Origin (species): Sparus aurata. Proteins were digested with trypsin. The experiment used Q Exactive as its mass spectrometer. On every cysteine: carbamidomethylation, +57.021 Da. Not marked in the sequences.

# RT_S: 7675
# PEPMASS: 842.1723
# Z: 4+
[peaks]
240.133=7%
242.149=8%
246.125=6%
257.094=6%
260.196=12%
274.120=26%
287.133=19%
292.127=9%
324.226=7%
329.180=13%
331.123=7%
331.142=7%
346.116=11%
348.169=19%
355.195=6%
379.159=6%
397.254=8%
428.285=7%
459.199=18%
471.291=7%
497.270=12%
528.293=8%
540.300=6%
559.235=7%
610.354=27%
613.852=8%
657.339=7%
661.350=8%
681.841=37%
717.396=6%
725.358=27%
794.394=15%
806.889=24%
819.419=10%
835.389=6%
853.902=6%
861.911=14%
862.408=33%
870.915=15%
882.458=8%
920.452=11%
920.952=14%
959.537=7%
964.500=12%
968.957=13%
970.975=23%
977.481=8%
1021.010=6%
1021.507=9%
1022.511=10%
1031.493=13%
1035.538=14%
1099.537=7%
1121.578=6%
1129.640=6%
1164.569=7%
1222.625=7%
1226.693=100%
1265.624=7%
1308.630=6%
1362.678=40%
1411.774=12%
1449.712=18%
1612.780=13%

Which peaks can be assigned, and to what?
y2 at 260.196 | y3 at 397.254 | y4 at 528.293 | y5 at 657.339 | y6 at 794.394 | y8 at 964.500 | y9 at 1035.538 | y10 at 1164.569 | y11 at 1265.624 | y12 at 1362.678 | y12²⁺ at 681.841 | y13 at 1449.712 | y13²⁺ at 725.358 | y14 at 1612.780 | y14²⁺ at 806.889 | y15²⁺ at 870.915 | y16²⁺ at 920.452 | y17²⁺ at 970.975 | y20²⁺ at 1099.537 | b3 at 287.133 | b5 at 497.270 | b6 at 610.354 | y15-H2O²⁺ at 861.911 | y15-NH3²⁺ at 862.408 | b13-H2O at 1308.630 | int AGL at 242.149 | int QY at 292.127 | int PLI at 324.226 | int TVQ at 329.180 | int TDN at 331.123 | int QYS at 379.159 | int PLITD at 540.300 | y16²⁺ iso1 at 920.952

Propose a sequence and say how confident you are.
SAQPLITDNLDGTVTVQYSPTEAGLHEMHIK
How sure: almost certain, 99%
Lower-ranked matches: none

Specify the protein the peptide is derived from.
Filamin B (FLNB, A0A671XTP3), residues 1756 to 1786.

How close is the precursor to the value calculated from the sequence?
The m/z should be 842.1725 in theory, so the error is -0.2 ppm.

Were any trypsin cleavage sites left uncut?
Zero.